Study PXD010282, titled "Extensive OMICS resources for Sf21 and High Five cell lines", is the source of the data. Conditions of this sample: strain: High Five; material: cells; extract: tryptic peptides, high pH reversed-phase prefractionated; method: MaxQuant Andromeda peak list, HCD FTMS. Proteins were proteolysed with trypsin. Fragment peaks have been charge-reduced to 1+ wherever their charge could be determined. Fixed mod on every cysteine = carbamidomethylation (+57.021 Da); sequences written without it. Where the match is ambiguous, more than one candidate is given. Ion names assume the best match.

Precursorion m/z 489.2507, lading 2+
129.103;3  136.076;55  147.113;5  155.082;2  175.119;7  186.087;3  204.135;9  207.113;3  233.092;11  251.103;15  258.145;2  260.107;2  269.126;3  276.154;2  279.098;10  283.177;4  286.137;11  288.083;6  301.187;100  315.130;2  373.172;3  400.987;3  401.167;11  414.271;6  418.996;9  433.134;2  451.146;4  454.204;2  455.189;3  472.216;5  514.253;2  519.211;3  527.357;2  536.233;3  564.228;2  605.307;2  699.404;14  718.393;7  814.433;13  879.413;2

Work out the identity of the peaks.
y1 +K = 147.113 | y2 +G = 204.135 | y3 +P = 301.187 | y4 +I = 414.271 | y5 +L = 527.357 | y7 +GD = 699.404 | y8 +D = 814.433 | b2 +YD = 279.098 | b4 +GD = 451.146 | b5 +L = 564.228 | y1-H2O = 129.103 | y3-H2O = 283.177 | b4-H2O = 433.134 | a2 = 251.103 | a5 = 536.233 | internal PG = 155.082 | internal DGD = 288.083 | internal DGDL = 401.167 | imm. Y = 136.076

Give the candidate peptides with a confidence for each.
YDGDLIPGK (confidence 0.99)